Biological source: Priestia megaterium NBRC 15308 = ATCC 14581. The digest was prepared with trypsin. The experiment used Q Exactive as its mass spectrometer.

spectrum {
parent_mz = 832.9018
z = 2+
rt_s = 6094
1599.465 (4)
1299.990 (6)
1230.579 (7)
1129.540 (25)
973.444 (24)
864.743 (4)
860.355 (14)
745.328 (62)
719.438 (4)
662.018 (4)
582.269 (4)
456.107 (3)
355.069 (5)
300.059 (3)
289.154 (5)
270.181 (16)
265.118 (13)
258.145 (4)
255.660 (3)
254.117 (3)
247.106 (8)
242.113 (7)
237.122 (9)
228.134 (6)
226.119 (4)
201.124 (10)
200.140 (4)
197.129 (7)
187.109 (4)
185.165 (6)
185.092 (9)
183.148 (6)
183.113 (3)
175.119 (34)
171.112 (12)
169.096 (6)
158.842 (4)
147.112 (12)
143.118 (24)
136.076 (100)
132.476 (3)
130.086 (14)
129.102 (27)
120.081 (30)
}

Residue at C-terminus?
R, arginine.

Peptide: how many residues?
Its length is 14 residues.

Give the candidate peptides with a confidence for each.
GLYTTGVLDYFMER
Chance of being right: 0.99

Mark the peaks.
175.119 y1
582.269 y4
745.328 y5
860.355 y6
973.444 y7
1129.540 y9
1230.579 y10
171.112 b2
143.118 a2
237.122 YT-CO internal
247.106 YT-H2O internal
258.145 TGV internal
265.118 YT internal
270.181 GVL internal
120.081 imm F
136.076 imm Y

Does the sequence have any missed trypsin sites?
None.

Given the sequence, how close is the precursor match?
Compared with the calculated m/z (832.9031), the error amounts to -1.5 ppm.